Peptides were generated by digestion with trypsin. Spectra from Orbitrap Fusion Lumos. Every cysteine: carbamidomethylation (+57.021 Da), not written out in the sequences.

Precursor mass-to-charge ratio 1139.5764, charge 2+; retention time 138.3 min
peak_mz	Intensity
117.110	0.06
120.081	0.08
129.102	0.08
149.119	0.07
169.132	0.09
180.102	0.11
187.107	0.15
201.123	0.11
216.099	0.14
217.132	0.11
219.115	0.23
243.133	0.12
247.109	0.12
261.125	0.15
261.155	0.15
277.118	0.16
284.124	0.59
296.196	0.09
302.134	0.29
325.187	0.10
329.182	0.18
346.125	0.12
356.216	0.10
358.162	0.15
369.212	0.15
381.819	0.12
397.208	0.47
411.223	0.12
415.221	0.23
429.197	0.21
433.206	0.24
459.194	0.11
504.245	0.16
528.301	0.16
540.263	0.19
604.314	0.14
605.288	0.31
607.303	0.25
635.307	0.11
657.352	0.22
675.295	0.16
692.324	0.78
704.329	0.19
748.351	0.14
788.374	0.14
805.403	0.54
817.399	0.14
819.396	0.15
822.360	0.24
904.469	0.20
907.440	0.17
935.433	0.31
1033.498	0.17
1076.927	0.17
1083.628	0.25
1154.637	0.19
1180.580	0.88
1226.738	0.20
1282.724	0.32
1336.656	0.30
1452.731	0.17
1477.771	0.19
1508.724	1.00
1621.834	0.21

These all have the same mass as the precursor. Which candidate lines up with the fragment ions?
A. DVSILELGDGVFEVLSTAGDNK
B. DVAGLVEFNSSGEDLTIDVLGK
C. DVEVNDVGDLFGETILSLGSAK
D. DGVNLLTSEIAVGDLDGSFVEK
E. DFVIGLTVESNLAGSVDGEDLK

(A)
Number of matched b and y ions: 16 for A, 0 for B, 0 for C, 0 for D and 1 for E.

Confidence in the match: 99%
Annotation:
- Imm-F, 120.081
- y1-H2O, 129.102
- a2, 187.107
- internal-SI, 201.123
- internal-LE, 243.133
- y2, 261.155
- internal-FE, 277.118
- b3-H2O, 284.124
- b3, 302.134
- internal-ILE, 356.216
- b4-H2O, 397.208
- b4, 415.221
- y4, 433.206
- y5, 504.245
- b5, 528.301
- y6, 605.288
- b6, 657.352
- y7-NH3, 675.295
- y7, 692.324
- y8-NH3, 788.374
- y8, 805.403
- y9, 904.469
- y10, 1033.498
- y11, 1180.580
- y13, 1336.656
- y15, 1508.724
- y16, 1621.834